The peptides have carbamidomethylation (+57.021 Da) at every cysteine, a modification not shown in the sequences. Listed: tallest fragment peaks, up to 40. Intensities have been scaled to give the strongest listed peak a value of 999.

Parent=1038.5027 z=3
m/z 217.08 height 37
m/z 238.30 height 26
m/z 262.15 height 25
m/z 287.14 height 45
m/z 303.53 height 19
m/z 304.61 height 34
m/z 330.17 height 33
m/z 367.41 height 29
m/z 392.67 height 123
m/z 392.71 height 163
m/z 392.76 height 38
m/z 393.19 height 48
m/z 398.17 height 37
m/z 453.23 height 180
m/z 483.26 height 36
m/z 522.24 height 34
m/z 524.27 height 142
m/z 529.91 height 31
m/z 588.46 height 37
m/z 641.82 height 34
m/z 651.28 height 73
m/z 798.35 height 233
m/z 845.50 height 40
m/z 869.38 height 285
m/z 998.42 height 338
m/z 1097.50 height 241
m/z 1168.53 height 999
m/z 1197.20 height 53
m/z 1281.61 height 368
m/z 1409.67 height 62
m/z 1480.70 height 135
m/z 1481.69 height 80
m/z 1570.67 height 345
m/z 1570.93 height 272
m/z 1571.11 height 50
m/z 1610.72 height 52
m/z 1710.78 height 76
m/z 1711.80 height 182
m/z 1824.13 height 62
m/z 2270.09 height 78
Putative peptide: AQSELSSATTELGKTEAQIAVEAFEEMSR (secure, 99%)
Modified residues: none; Chemical formula: C130H213N35O51S; Monoisotopic mass: 3112.4870 Da; Explained intensity: 59%; Cleavages seen: 14 of 28; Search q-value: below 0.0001; Protein's organism: Schistosoma mansoni; Measured neutral mass: 3112.486 Da; Residues the ladder does not order: A1-S3, E4-K14, T15-E16, S28-R29
Matched peaks: [(217.08, "int(SE)"), (262.15, "y2"), (287.14, "b3"), (330.17, "int(SEL)"), (393.19, "y3"), (398.17, "b4-H2O"), (522.24, "y4"), (651.28, "y5"), (798.35, "y6"), (869.38, "y7"), (998.42, "y8"), (1097.50, "y9"), (1168.53, "y10"), (1281.61, "y11"), (1409.67, "y12"), (1480.70, "y13"), (1710.78, "y15")]

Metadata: Sample origin: Schistosoma mansoni. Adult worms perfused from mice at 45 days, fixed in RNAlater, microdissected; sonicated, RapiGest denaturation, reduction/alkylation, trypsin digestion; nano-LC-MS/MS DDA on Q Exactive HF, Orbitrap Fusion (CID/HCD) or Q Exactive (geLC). Experimental condition: material: esophageal fragment; time: adult, 45 days after mouse infection. Digestion: trypsin.